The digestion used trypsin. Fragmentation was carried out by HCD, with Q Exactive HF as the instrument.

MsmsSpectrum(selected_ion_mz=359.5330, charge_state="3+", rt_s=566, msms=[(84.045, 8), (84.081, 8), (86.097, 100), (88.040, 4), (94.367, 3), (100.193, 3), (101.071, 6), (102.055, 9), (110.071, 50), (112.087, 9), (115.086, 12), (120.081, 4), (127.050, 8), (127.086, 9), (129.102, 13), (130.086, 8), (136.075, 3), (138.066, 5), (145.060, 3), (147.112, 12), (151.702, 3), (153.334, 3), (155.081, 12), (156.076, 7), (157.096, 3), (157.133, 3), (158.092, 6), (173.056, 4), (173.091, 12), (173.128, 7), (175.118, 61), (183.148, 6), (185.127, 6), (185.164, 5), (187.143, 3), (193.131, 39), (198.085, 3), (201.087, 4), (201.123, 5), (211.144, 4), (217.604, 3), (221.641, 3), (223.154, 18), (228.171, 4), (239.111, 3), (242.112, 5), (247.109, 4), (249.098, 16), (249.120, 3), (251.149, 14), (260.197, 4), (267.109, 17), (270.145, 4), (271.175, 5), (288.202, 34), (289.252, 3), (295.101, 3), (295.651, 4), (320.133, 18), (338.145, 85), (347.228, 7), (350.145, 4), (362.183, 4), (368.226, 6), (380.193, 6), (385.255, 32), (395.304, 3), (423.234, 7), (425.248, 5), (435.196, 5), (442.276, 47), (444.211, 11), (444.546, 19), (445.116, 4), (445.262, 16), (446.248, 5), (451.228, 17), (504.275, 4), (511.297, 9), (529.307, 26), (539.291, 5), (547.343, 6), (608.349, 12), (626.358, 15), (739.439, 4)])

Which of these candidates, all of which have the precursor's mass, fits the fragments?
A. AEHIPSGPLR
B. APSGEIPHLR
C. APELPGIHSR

Best fit: A
Matched b and y ions by option: 12 for A, 2 for B and 1 for C.

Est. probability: 0.99
Peak labels: 84.045 [immonium E-H2O] | 86.097 [immonium L/I] | 102.055 [immonium E] | 110.071 [immonium H] | 112.087 [immonium R-NH3] | 127.050 [internal SG-H2O] | 127.086 [internal GP-CO] | 145.060 [internal SG] | 155.081 [internal GP] | 158.092 [y1-NH3+] | 173.091 [a2+] | 175.118 [y1+] | 183.148 [internal IP-CO] | 193.131 [y3++] | 201.087 [b2+] | 211.144 [internal IP] | 221.641 [y4++] | 223.154 [internal HI-CO] | 239.111 [internal EH-CO] | 242.112 [internal PSG] | 249.098 [internal EH-H2O] | 251.149 [internal HI] | 267.109 [internal EH] | 271.175 [y2-NH3+] | 288.202 [y2+] | 320.133 [b3-H2O+] | 338.145 [b3+] | 362.183 [internal EHI-H2O] | 368.226 [y3-NH3+] | 380.193 [internal EHI] | 385.255 [y3+] | 423.234 [a4+] | 425.248 [y4-NH3+] | 442.276 [y4+] | 451.228 [b4+] | 511.297 [y5-H2O+] | 529.307 [y5+] | 608.349 [y6-H2O+] | 626.358 [y6+] | 739.439 [y7+]